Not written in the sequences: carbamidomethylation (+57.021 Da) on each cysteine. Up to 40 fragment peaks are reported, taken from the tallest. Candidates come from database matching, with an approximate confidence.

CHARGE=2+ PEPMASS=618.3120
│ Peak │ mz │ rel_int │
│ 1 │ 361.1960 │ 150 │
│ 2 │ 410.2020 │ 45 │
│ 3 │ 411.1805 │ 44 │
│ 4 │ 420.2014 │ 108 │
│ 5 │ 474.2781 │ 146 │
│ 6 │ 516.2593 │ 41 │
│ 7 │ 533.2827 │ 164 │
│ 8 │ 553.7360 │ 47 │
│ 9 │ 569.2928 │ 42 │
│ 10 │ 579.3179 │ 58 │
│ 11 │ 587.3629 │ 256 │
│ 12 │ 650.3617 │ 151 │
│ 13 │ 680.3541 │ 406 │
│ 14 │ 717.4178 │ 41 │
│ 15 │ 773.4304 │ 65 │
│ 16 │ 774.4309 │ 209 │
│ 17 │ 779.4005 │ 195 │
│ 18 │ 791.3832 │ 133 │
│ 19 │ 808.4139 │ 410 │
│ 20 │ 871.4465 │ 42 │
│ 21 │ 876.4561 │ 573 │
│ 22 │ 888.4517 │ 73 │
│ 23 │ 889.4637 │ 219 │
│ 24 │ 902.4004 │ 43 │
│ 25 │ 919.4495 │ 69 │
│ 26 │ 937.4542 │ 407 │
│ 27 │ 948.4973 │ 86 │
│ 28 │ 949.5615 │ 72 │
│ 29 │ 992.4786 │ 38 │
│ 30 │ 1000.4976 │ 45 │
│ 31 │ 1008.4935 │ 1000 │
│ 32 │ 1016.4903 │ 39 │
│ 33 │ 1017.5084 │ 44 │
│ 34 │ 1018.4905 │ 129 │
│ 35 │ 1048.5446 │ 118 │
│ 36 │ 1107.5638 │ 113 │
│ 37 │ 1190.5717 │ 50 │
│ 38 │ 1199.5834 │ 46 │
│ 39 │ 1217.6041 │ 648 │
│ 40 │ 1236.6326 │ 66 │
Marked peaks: [(420.2014, "y3"), (533.2827, "y4"), (680.3541, "y5"), (808.4139, "y6"), (937.4542, "y7"), (1008.4935, "y8"), (1107.5638, "y9"), (516.2593, "y4-NH3"), (791.3832, "y6-NH3"), (919.4495, "y7-H2O"), (410.2020, "b4-H2O")]
Call: QVAEQFLNMR
Chance of being right: 99%
Mods: none
Molecular formula: C53H86N16O16S
Calculated monoisotopic mass: 1234.6128 Da
Share of listed intensity explained: 44%
Bonds covered: 7 of 9
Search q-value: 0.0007
Taxon: Mus musculus

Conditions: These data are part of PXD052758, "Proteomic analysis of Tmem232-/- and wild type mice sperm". Sample organism: Mus musculus. Experimental condition: material: sperm from caudal epididymis; time: 8 weeks old; multiplexed genotypes: Tmem232 knockout and wild type. The proteins had been digested by trypsin. Analysis was carried out on timsTOF Pro. These are deconvoluted peaks, so an ion of higher charge, the precursor included, can appear at its 1+ m/z.